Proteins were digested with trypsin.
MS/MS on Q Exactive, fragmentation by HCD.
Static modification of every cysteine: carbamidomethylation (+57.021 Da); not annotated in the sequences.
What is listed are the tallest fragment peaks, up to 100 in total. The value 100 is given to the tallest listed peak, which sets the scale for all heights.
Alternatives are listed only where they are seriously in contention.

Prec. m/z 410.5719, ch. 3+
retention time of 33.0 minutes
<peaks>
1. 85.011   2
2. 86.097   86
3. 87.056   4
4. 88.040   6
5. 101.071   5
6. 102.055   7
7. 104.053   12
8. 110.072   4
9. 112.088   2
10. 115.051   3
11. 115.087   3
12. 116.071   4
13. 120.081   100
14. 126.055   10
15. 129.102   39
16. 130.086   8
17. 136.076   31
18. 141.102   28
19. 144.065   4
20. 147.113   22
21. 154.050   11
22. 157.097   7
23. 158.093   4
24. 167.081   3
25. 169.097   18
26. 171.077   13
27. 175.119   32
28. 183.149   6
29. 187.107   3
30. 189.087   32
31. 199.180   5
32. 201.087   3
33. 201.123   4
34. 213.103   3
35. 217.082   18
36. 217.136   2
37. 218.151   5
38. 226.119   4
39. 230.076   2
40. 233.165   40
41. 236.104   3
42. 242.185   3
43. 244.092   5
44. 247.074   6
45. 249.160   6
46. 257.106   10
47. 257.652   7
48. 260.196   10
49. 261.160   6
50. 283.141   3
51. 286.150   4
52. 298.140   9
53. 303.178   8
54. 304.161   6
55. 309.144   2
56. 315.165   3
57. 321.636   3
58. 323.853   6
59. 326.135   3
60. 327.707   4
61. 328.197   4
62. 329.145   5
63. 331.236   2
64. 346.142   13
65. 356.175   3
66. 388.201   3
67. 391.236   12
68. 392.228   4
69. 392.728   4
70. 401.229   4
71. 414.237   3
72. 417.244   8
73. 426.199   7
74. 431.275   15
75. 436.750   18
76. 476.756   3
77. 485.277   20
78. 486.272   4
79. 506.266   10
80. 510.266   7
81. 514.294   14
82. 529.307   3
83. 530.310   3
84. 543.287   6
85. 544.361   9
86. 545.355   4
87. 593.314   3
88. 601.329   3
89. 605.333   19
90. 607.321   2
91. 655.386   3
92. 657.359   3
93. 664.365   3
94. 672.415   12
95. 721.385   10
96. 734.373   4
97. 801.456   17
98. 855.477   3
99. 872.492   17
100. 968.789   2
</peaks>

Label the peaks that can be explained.
120.08 (imm(F)), 86.10 (imm(L/I)), 233.17 (a2+), 175.12 (y1+), 141.10 (int. PA-CO), 485.28 (y8++), 169.10 (int. PA), 436.75 (y7++), 801.46 (y6+), 872.49 (y7+), 431.28 (y3+), 672.42 (y5+), 544.36 (y4+), 298.14 (int. PAE), 303.18 (y2+), 102.06 (imm(E)), 426.20 (int. PAEQ), 261.16 (b2+), 323.85 (y8+++), 329.15 (int. AEQ), 101.07 (imm(Q)), 286.15 (y2-NH3+), 158.09 (y1-NH3+), 401.23 (y6++), 328.20 (y5-NH3++), 392.23 (y6-H2O++), 201.09 (int. AE), 242.19 (int. LK), 655.39 (y5-NH3+), 855.48 (y7-NH3+), 112.09 (imm(R-NH3))

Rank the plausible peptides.
FLPAEQLKQR (99%)